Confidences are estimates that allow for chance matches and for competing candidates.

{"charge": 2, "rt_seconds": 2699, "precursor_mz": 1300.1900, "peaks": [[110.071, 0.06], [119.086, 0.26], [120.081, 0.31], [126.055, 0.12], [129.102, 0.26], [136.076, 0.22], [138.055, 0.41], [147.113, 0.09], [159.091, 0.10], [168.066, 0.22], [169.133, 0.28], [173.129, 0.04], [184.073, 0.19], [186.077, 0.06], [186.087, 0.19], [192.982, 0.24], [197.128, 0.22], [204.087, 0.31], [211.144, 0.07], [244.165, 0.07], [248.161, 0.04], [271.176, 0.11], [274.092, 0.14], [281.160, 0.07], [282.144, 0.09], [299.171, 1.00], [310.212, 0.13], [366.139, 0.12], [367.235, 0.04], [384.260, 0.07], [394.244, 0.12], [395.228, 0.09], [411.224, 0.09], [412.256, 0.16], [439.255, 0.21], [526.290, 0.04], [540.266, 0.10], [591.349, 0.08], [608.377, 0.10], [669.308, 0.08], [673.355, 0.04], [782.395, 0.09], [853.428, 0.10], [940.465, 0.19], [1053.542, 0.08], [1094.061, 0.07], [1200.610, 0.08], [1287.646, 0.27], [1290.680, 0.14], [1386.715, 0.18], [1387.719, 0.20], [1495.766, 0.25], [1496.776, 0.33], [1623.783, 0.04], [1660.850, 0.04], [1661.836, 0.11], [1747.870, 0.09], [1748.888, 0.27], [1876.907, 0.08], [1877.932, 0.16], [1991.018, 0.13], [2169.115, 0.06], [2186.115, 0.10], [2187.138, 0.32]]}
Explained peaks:
y(1)	147.11
y(2)	248.16
y(3)	411.22
y(4)	540.27
y(5)	669.31
y(6)	782.40
y(7)	853.43
y(8)	940.47
y(9)	1053.54
y(10)	1200.61
y(11)	1287.65
y(12)	1386.72
y(19)	2187.14
b(2)	186.09
b(3)	299.17
b(4)	412.26
b(6)	608.38
y(1)-H2O	129.10
b(3)-H2O	281.16
b(3)-NH3	282.14
b(4)-H2O	394.24
b(4)-NH3	395.23
b(6)-NH3	591.35
a(3)	271.18
a(4)	384.26
internal PV-CO	169.13
internal PV	197.13
internal LP	211.14
internal LPV	310.21
internal PVLE	439.26
internal PVLES	526.29
internal PVLESF	673.36
Imm-F	120.08
Imm-Y	136.08
y(12) isotope	1387.72
What it could be: {"QGLLPVLESFKVSFLSALEEYTK selected as M+1": 0.90}
Formula: C122H192N26O36 | Calculated mass: 2597.3993 Da | Explained intensity: 58% | Bonds covered: 16 of 22 | Protein: Apolipoprotein A-I (APOA1, P02647) | Position in protein: 240-262 | Species: Homo sapiens | Observed mass: 2598.365 Da (M+1 peak)

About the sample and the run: The analysed material came from Homo sapiens. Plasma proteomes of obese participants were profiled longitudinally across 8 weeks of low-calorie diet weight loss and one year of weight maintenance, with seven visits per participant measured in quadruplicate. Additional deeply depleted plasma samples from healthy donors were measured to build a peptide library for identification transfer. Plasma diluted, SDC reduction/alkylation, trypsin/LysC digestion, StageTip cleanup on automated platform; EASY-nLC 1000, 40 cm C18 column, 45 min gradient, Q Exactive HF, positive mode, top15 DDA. Conditions of this sample: material: blood plasma; clinical group: obesity; extract: undepleted plasma digest. Cleavage enzyme: trypsin. Peptides were fragmented with HCD.